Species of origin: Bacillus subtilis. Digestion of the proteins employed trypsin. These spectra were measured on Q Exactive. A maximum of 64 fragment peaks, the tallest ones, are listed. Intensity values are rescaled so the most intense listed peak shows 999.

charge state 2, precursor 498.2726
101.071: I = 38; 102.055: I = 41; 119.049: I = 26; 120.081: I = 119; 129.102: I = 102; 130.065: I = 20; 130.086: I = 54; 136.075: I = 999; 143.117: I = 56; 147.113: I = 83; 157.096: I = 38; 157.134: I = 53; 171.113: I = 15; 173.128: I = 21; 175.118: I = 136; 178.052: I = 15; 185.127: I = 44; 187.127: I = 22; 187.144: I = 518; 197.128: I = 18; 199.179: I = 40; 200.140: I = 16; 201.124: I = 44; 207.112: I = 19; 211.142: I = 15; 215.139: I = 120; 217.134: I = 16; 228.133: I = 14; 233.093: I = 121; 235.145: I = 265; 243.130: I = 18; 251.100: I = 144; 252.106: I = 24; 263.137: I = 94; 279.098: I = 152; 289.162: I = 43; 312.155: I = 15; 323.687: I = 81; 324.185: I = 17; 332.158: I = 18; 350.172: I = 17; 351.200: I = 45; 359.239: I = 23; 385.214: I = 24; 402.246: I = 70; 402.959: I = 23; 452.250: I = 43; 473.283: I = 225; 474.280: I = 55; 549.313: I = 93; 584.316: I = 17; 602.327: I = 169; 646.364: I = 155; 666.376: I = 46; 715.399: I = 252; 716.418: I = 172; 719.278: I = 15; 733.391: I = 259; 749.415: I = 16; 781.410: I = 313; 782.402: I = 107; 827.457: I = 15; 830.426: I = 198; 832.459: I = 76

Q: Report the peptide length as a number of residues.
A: A total of 9 residues.

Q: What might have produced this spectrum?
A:
* TIDTLTGFK (confident, 99%)

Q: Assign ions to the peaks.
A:
* 120.081 = imm F
* 129.102 = y(1)-H2O
* 130.086 = y(1)-NH3
* 147.113 = y(1)
* 187.144 = a(2)
* 197.128 = b(2)-H2O
* 215.139 = b(2)
* 312.155 = b(3)-H2O
* 351.200 = y(3)
* 452.250 = y(4)
* 666.376 = y(6)
* 781.410 = y(7)